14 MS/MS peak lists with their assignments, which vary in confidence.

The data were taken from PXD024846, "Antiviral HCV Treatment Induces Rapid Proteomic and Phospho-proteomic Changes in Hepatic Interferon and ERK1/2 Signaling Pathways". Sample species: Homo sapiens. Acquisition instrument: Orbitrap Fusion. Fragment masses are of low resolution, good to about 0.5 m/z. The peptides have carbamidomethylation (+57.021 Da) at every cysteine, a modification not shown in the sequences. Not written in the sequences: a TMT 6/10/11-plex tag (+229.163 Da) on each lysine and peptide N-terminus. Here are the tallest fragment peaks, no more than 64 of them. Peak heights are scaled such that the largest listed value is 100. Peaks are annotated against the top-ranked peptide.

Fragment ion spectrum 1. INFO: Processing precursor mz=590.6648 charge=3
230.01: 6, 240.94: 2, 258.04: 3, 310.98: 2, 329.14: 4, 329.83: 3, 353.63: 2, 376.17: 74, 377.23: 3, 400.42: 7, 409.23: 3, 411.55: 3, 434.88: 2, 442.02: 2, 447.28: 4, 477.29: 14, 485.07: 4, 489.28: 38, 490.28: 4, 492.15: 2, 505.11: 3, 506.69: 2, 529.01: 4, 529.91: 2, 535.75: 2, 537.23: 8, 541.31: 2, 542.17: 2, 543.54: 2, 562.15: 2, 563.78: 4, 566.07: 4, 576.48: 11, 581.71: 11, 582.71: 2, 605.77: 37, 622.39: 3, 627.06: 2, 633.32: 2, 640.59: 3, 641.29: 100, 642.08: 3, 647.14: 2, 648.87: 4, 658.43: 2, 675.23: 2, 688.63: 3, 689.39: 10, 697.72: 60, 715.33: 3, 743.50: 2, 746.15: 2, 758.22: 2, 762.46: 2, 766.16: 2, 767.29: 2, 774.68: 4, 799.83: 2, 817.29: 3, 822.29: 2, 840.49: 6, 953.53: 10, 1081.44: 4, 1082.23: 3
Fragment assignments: 376.17 is y1, 489.28 is y2, 689.39 is y4, 409.23 is y5(2+), 840.49 is b6, 953.53 is b7, 477.29 is b7(2+), 1081.44 is b8, 541.31 is b8(2+), 605.77 is b9(2+), 641.29 is b10(2+), 697.72 is b11(2+), 822.29 is b6-H2O, 648.87 is b11-H3PO4(2+), 377.23 is y1 isotope, 490.28 is y2 isotope
Potential peptides: {"ISGT[Phospho]TALQEALK": "35%", "IS[Phospho]GTTALQEALK": "35%", "ISGTT[Phospho]ALQEALK": "30%"}
The peaks do not settle the modification site.

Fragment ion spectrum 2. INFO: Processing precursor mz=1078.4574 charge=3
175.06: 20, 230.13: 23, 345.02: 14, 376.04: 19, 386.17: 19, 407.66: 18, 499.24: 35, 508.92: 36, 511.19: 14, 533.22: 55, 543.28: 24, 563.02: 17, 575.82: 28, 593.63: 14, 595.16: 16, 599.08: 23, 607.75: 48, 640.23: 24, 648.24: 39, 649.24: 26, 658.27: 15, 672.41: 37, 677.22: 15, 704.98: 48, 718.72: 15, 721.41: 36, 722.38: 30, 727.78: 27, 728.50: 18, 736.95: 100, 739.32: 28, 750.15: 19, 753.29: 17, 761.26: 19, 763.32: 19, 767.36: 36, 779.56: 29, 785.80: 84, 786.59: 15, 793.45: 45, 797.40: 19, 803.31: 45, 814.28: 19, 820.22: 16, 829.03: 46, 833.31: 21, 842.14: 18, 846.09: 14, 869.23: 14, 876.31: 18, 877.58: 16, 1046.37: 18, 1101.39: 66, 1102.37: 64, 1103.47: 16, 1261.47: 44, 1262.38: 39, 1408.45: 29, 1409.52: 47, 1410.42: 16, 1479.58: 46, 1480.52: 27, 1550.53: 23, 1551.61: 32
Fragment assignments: 175.06 is y1, 345.02 is y3, 533.22 is y5, 648.24 is y6, 763.32 is y7, 876.31 is y8, 1101.39 is y10, 1261.47 is y11, 1408.45 is y12, 704.98 is y12(2+), 1479.58 is y13, 1550.53 is y14, 563.02 is b3, 677.22 is b4, 814.28 is b5, 407.66 is b5(2+), 508.92 is b7(2+), 721.41 is b10(2+), 785.80 is b11(2+), 842.14 is b12(2+), 877.58 is b13(2+), 543.28 is b8-H3PO4(2+), 607.75 is b9-H3PO4(2+), 672.41 is b10-H3PO4(2+), 736.95 is b11-H3PO4(2+), 793.45 is b12-H3PO4(2+), 829.03 is b13-H3PO4(2+), 869.23 is b13-NH3(2+) or b13-H2O(2+), 1262.38 is y11 isotope, 1480.52 is y13 isotope
Potential peptides: {"AM[Oxidation]DNHSDS[Phospho]EEELAAFCPQLDDSTVAR": "60%", "AM[Oxidation]DNHS[Phospho]DSEEELAAFCPQLDDSTVAR": "40%"}
The peaks do not settle the modification site.

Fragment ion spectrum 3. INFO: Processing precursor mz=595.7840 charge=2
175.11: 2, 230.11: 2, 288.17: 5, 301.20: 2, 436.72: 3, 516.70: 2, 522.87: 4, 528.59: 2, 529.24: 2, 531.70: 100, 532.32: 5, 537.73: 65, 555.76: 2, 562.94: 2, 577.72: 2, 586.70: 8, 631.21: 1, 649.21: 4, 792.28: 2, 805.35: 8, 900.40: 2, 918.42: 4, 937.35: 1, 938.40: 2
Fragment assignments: 175.11 is y1, 288.17 is y2, 301.20 is b1, 649.21 is b5, 792.28 is y8-H3PO4, 436.72 is y8-H2O(2+), 805.35 is b7-H3PO4, 918.42 is b8-H3PO4, 586.70 is precursor-H2O(2+)
Potential peptides: {"ASSSSSS[Phospho]IR": "45%", "ASSSSS[Phospho]SIR": "20%", "ASS[Phospho]SSSSIR": "10%", "AS[Phospho]SSSSSIR": "10%", "none of these": "15%"}
The peaks do not settle the modification site.

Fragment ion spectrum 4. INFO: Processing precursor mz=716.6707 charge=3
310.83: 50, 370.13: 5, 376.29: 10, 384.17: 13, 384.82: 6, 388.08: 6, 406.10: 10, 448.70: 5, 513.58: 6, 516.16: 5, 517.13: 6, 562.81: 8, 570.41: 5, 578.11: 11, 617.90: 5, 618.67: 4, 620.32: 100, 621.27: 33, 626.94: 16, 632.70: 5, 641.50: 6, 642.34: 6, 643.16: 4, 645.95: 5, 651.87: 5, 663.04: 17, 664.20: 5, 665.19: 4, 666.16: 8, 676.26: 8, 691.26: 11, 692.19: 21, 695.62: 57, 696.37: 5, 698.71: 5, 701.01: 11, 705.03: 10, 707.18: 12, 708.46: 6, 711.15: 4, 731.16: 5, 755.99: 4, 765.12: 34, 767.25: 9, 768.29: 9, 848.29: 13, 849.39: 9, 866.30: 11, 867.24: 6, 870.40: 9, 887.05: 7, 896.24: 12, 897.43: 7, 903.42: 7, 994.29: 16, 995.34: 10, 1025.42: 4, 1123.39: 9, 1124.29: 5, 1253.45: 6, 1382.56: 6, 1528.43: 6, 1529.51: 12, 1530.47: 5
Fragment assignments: 376.29 is y1, 620.32 is y3, 310.83 is y3(2+), 767.25 is y4, 384.17 is y4(2+), 896.24 is y5, 388.08 is b2, 666.16 is b4, 866.30 is b6, 994.29 is b7, 1123.39 is b8, 626.94 is b9(2+), 691.26 is b10(2+), 1528.43 is b11, 765.12 is b11(2+), 887.05 is b13(2+), 632.70 is y8-H2O(2+), 370.13 is b2-H2O, 768.29 is b6-H3PO4, 848.29 is b6-H2O, 617.90 is b9-H2O(2+), 578.11 is y7(2+) or b9-H3PO4(2+), 621.27 is y3 isotope, 897.43 is y5 isotope, 995.34 is b7 isotope, 1124.29 is b8 isotope
Potential peptides: {"SAPT[Phospho]SLQEEEM[Oxidation]PM[Oxidation]K": "50%", "S[Phospho]APTSLQEEEM[Oxidation]PM[Oxidation]K": "25%", "SAPTS[Phospho]LQEEEM[Oxidation]PM[Oxidation]K": "20%"}
The peaks do not settle the modification site.

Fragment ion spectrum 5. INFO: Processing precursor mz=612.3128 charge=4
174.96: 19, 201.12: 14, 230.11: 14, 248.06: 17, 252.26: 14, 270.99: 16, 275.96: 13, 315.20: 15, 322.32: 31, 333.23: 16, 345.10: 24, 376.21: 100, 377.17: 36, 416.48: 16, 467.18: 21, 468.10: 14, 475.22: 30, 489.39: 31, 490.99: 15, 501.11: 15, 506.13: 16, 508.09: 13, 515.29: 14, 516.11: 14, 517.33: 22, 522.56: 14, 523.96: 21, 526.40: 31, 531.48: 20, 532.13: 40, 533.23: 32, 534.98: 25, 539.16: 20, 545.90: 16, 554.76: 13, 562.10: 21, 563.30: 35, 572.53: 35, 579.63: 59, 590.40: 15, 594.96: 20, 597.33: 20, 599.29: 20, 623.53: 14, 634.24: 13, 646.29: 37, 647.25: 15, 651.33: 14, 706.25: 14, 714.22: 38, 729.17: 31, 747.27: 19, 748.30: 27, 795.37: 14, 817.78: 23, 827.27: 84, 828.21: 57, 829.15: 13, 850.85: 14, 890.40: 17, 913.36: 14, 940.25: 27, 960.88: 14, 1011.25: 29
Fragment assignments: 376.21 is y1, 475.22 is y2, 532.13 is y3, 646.29 is y4, 747.27 is y5, 523.96 is y8(2+), 714.22 is b4, 827.27 is b5, 940.25 is b6, 1011.25 is b7, 501.11 is b3-H3PO4, 729.17 is b5-H3PO4, 913.36 is b7-H3PO4, 594.96 is b10-H3PO4(2+), 623.53 is b11-H3PO4(2+), 377.17 is y1 isotope, 647.25 is y4 isotope, 828.21 is b5 isotope
Potential peptides: {"SS[Phospho]DDLLAGM[Oxidation]AGGVTVTNGVK": "60%", "S[Phospho]SDDLLAGM[Oxidation]AGGVTVTNGVK": "40%"}
The peaks do not settle the modification site.

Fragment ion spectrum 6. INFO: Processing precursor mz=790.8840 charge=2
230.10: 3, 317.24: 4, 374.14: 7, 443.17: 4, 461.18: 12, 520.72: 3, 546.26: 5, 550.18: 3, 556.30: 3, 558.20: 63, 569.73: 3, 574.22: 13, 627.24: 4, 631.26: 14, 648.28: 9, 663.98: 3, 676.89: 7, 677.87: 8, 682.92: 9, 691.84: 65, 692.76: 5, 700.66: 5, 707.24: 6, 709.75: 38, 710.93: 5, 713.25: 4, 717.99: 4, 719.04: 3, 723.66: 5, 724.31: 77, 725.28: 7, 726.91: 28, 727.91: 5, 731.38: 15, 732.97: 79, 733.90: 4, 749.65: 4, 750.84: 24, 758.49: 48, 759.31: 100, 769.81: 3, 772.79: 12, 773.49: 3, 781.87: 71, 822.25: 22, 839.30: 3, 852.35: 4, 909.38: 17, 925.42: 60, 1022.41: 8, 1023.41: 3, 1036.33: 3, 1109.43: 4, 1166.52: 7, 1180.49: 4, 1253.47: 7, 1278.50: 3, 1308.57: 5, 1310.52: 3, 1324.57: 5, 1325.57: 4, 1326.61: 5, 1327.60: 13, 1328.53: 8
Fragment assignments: 558.20 is y5, 822.25 is y7, 317.24 is b1, 574.22 is b4, 631.26 is b5, 759.31 is b6, 1023.41 is b8, 1278.50 is b11, 627.24 is y6-H3PO4, 707.24 is y6-H2O, 724.31 is y7-H3PO4, 852.35 is y8-H3PO4, 909.38 is y9-H3PO4, 1166.52 is y12-H3PO4, 556.30 is b4-H2O, 839.30 is b7-NH3, 925.42 is b8-H3PO4, 1180.49 is b11-H3PO4, 1308.57 is b12-H3PO4, 546.26 is a4, 731.38 is a6, 461.18 is y4 or b3, 1022.41 is y10-H3PO4 or b9-H3PO4, 781.87 is precursor-H2O(2+)
Potential peptides: {"SGSLGQPS[Phospho]PSAQR": "95%"}

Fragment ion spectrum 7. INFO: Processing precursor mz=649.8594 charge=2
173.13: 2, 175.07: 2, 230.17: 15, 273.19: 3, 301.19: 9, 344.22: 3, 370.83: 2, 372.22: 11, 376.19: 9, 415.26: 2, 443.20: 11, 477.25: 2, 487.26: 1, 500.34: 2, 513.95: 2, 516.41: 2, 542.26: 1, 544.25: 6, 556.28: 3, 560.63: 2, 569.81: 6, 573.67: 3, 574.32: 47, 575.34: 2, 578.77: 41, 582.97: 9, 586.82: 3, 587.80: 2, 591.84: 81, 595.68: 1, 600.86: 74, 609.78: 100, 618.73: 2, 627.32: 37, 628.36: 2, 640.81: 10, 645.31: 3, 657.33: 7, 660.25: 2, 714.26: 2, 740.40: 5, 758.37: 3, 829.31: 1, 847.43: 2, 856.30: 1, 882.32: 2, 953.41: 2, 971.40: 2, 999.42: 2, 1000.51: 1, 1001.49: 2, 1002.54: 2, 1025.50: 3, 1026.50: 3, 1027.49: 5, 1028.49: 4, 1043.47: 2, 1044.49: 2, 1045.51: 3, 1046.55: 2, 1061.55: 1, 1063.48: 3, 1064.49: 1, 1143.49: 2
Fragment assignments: 376.19 is y1, 477.25 is y2, 574.32 is y3, 301.19 is b1, 372.22 is b2, 443.20 is b3, 544.25 is b4, 556.28 is y3-H2O, 657.33 is y4-H3PO4, 758.37 is y5-H3PO4, 627.32 is b5-H3PO4, 273.19 is a1, 344.22 is a2, 600.86 is precursor-H3PO4(2+), 640.81 is precursor-H2O(2+), 575.34 is y3 isotope, 628.36 is b5-H3PO4 isotope
Potential peptides: {"AAATT[Phospho]PTK": "95%"}

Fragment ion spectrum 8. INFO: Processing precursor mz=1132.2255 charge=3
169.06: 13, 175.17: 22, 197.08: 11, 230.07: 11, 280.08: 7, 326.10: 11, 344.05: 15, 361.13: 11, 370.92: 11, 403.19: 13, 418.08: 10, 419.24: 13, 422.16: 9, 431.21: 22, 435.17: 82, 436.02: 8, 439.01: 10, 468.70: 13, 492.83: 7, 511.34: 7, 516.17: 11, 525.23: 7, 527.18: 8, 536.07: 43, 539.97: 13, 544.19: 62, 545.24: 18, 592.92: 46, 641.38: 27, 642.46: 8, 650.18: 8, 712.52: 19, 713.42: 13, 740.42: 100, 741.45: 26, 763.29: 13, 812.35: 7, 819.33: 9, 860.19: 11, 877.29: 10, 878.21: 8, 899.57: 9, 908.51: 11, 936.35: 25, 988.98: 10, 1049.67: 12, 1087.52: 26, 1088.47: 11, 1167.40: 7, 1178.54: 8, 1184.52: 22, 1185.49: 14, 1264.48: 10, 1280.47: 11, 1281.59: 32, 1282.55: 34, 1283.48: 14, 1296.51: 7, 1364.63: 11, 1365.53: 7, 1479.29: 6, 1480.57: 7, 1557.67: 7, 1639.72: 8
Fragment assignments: 175.17 is y1, 435.17 is y3, 536.07 is y4, 763.29 is y6, 877.29 is y7, 1087.52 is y9, 1184.52 is y10, 592.92 is y10(2+), 1281.59 is y11, 344.05 is b1, 431.21 is b2, 544.19 is b3, 641.38 is b4, 740.42 is b5, 370.92 is b5(2+), 419.24 is b6(2+), 936.35 is b7, 468.70 is b7(2+), 525.23 is b8(2+), 1178.54 is b9, 418.08 is y3-NH3, 1167.40 is y10-NH3, 1264.48 is y11-NH3, 527.18 is b3-NH3, 819.33 is b6-H2O, 403.19 is a2, 516.17 is a3, 908.51 is a7, 860.19 is y7-NH3 or y14-H2O(2+), 1364.63 is y12-H3PO4 or b22-H2O(2+), 436.02 is y3 isotope, 545.24 is b3 isotope, 642.46 is b4 isotope, 741.45 is b5 isotope, 1088.47 is y9 isotope, 1185.49 is y10 isotope
Potential peptides: {"NSLPVPVLETYNTCDT[Phospho]PPPLNNLTPYR": "90%", "NSLPVPVLET[Phospho]YNTCDTPPPLNNLTPYR": "5%"}
The peaks do not settle the modification site.

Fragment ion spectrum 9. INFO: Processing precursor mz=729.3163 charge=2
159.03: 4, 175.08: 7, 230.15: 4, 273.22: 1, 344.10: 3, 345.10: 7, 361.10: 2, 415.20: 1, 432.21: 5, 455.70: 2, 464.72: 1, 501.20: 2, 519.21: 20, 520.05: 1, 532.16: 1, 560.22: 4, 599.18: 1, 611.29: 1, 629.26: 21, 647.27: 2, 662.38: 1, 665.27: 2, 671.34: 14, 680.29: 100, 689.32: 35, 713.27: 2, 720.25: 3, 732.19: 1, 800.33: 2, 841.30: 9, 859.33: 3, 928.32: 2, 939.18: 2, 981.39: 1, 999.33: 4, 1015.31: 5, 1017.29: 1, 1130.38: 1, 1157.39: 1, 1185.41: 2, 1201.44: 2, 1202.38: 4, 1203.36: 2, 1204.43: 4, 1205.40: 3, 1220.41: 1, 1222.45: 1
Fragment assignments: 175.08 is y1, 361.10 is y2, 519.21 is y4, 345.10 is b1, 560.22 is b3, 939.18 is b6, 344.10 is y2-NH3, 800.33 is y7-H3PO4, 1015.31 is y9-H3PO4, 629.26 is b4-H3PO4, 841.30 is b6-H3PO4, 999.33 is b8-H3PO4, 1185.41 is b9-H3PO4, 680.29 is precursor-H3PO4(2+), 720.25 is precursor-H2O(2+), 159.03 is immonium W, 520.05 is y4 isotope
Potential peptides: {"DSQS[Phospho]PDSAWR": "60%", "DSQSPDS[Phospho]AWR": "40%"}
The peaks do not settle the modification site.

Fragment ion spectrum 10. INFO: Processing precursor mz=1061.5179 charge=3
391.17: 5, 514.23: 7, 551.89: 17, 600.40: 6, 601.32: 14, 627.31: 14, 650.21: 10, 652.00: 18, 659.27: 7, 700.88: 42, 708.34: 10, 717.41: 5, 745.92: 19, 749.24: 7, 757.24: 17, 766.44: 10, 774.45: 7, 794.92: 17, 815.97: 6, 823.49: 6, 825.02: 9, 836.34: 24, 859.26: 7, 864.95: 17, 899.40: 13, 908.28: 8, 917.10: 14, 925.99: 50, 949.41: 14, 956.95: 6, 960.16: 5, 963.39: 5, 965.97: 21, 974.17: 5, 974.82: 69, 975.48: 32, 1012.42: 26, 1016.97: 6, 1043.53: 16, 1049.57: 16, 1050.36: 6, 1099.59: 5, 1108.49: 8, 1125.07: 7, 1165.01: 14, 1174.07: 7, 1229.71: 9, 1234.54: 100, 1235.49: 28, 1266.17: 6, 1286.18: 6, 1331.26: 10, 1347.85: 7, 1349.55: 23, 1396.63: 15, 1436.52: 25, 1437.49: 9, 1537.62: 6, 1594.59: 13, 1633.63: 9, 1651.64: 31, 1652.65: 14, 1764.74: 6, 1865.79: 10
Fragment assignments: 391.17 is y3, 749.24 is y7, 836.34 is y8, 949.41 is y9, 1234.54 is y12, 1349.55 is y13, 1436.52 is y14, 1537.62 is y15, 1594.59 is y16, 1651.64 is y17, 1764.74 is y18, 1865.79 is y19, 1229.71 is y25(2+), 1286.18 is y26(2+), 659.27 is b10(2+), 766.44 is b12(2+), 794.92 is b13(2+), 823.49 is b14(2+), 974.82 is b17(2+), 1174.07 is b21(2+), 1396.63 is b26(2+), 514.23 is b3-H3PO4, 627.31 is b4-H3PO4, 700.88 is b11-H2O(2+), 717.41 is b12-H3PO4(2+), 745.92 is b13-H3PO4(2+), 774.45 is b14-H3PO4(2+), 825.02 is b15-H3PO4(2+), 864.95 is b15-H2O(2+), 908.28 is b16-H2O(2+), 925.99 is b17-H3PO4(2+), 965.97 is b17-H2O(2+), 1108.49 is b20-H2O(2+), 1125.07 is b21-H3PO4(2+), 1165.01 is b21-H2O(2+), 1331.26 is b25-H2O(2+), 1347.85 is b26-H3PO4(2+), 1235.49 is y12 isotope, 1437.49 is y14 isotope, 1652.65 is y17 isotope
Potential peptides: {"S[Phospho]QSLPHSATVTLGGTSDPSTLSSSALSER": "60%", "SQS[Phospho]LPHSATVTLGGTSDPSTLSSSALSER": "35%"}
The peaks do not settle the modification site.

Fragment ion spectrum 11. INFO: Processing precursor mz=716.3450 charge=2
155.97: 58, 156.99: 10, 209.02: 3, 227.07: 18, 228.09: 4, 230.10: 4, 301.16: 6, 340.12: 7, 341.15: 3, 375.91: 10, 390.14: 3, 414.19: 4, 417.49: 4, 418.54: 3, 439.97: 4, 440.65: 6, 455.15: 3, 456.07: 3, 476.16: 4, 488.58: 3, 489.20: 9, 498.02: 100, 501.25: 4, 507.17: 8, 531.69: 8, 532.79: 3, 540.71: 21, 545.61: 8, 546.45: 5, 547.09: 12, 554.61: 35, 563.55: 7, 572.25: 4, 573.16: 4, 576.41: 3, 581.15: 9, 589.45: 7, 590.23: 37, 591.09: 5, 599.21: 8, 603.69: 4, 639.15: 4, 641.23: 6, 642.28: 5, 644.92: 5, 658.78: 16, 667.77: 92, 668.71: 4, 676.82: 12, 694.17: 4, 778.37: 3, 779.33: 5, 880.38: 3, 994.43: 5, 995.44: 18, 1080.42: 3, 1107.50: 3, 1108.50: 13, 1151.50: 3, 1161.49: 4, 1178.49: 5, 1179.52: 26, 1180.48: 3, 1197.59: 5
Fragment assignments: 155.97 is y1, 227.07 is y2, 340.12 is y3, 455.15 is y4, 301.16 is b1, 414.19 is b2, 501.25 is b3, 572.25 is b4, 489.20 is b7(2+), 547.09 is b8(2+), 209.02 is y2-H2O, 641.23 is b5-H2O, 778.37 is b6-H2O, 994.43 is b8-H3PO4, 498.02 is b8-H3PO4(2+), 1107.50 is b9-H3PO4, 554.61 is b9-H3PO4(2+), 1178.49 is b10-H3PO4, 590.23 is b10-H3PO4(2+), 667.77 is precursor-H3PO4(2+)
Potential peptides: {"ALSASHT[Phospho]DLAH": "70%", "ALSAS[Phospho]HTDLAH": "25%"}
The peaks do not settle the modification site.

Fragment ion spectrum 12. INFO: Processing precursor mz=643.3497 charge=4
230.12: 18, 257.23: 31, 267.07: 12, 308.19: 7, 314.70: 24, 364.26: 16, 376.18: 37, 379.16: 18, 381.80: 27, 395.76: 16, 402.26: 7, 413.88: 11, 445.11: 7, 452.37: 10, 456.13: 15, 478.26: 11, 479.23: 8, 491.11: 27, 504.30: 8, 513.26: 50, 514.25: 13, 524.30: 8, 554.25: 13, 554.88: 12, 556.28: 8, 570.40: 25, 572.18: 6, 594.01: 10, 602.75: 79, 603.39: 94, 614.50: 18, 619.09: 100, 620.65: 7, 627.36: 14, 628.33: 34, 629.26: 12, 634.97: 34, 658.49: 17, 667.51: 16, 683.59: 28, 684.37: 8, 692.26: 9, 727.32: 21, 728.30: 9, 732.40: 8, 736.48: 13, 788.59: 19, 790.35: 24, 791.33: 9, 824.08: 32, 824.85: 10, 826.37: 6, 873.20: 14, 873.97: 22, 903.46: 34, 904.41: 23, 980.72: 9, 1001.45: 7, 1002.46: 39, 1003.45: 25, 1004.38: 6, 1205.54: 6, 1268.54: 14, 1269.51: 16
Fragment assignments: 376.18 is y1, 513.26 is y2, 257.23 is y2(2+), 628.33 is y3, 727.32 is y4, 364.26 is y4(2+), 826.37 is y5, 413.88 is y5(2+), 554.25 is y8(2+), 602.75 is y9(2+), 402.26 is y9(3+), 667.51 is y10(2+), 491.11 is y11(3+), 524.30 is y12(3+), 445.11 is b2, 1001.45 is b6, 594.01 is y9-H2O(2+), 658.49 is y10-H2O(2+), 627.36 is b4-H3PO4, 790.35 is b5-H3PO4, 903.46 is b6-H3PO4, 1002.46 is b7-H3PO4, 570.40 is b8-H3PO4(2+), 1268.54 is b9-H3PO4, 634.97 is b9-H3PO4(2+), 788.59 is b12-H3PO4(2+), 824.08 is b13-H3PO4(2+), 980.72 is b16-H3PO4(2+), 683.59 is b10-H3PO4(2+) or b9(2+), 619.09 is precursor-H3PO4(4+), 514.25 is y2 isotope, 629.26 is y3 isotope, 728.30 is y4 isotope, 791.33 is b5-H3PO4 isotope, 904.41 is b6-H3PO4 isotope, 1003.45 is b7-H3PO4 isotope
Potential peptides: {"SQLS[Phospho]YLVHEPPLAVVDHK": "80%", "S[Phospho]QLSYLVHEPPLAVVDHK": "20%"}
The peaks do not settle the modification site.

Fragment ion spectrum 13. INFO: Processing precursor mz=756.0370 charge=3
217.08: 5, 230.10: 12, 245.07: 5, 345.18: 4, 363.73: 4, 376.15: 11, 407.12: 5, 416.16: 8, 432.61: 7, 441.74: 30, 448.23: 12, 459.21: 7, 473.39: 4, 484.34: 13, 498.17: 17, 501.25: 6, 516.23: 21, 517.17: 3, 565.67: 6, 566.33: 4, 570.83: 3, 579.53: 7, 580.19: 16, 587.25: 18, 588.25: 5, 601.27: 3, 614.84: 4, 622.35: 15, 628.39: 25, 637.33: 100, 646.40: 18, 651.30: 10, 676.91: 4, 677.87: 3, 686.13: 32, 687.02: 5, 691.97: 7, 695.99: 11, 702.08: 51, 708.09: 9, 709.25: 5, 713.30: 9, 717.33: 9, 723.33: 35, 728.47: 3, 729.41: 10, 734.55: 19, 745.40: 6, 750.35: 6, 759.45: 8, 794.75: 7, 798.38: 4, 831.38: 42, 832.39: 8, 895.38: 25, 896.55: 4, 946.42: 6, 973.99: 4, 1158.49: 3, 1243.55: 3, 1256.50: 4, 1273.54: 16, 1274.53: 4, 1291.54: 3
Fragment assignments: 376.15 is y1, 580.19 is y3, 651.30 is y4, 798.38 is y5, 895.38 is y6, 448.23 is y6(2+), 587.25 is y8(2+), 345.18 is b1, 501.25 is b2, 363.73 is b4(2+), 407.12 is b5(2+), 1256.50 is b8, 734.55 is b10(2+), 441.74 is b6-H3PO4(2+), 498.17 is b7-H3PO4(2+), 1158.49 is b8-H3PO4, 1273.54 is b9-H3PO4, 637.33 is b9-H3PO4(2+), 759.45 is b11-H3PO4(2+), 794.75 is b12-H3PO4(2+), 686.13 is b9(2+) or b10-H3PO4(2+), 723.33 is precursor-H3PO4(3+), 896.55 is y6 isotope, 1274.53 is b9-H3PO4 isotope
Potential peptides: {"DRPQSS[Phospho]IYDPFAGM[Oxidation]K": "90%", "DRPQS[Phospho]SIYDPFAGM[Oxidation]K": "10%"}
The peaks do not settle the modification site.

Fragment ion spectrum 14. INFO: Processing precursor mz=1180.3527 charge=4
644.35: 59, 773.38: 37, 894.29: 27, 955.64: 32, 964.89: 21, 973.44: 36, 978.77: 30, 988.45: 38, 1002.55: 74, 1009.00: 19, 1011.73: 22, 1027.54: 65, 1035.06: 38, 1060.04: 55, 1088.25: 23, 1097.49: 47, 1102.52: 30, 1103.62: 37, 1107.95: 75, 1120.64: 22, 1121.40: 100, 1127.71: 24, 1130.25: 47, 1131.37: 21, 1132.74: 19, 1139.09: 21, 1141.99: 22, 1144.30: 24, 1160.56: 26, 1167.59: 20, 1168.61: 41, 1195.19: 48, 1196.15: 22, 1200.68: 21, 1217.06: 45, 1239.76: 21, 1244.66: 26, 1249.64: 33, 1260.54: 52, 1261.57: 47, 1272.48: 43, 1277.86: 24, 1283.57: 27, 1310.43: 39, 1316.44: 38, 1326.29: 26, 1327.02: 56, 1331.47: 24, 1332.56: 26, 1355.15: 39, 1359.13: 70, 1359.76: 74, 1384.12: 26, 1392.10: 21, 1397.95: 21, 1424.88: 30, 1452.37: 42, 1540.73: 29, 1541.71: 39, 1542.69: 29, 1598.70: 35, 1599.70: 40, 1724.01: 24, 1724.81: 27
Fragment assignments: 644.35 is y5, 773.38 is y6, 973.44 is y8, 1102.52 is y9, 1260.54 is y11, 1331.47 is y12, 1541.71 is y14, 1598.70 is y15, 978.77 is y28(3+), 1724.01 is y33(2+), 1599.70 is b9, 988.45 is b22(3+), 1060.04 is b25(3+), 1009.00 is b14-H3PO4(2+), 1195.19 is b17-H3PO4(2+), 894.29 is b20-H3PO4(3+), 1540.73 is b25-H3PO4(2+), 1139.09 is b15(2+) or b16-H3PO4(2+), 1272.48 is b6 or b19-H3PO4(2+), 1283.57 is b33-H3PO4(3+) or b18-H2O(2+), 1261.57 is y11 isotope, 1542.69 is y14 isotope
Potential peptides: {"KLS[Phospho]YEIPTEEGGDRYPLPGHLASAGPLASAESLEPVSWR": "65%", "KLSYEIPTEEGGDRYPLPGHLAS[Phospho]AGPLASAESLEPVSWR": "15%", "KLSYEIPT[Phospho]EEGGDRYPLPGHLASAGPLASAESLEPVSWR": "10%"}
The peaks do not settle the modification site.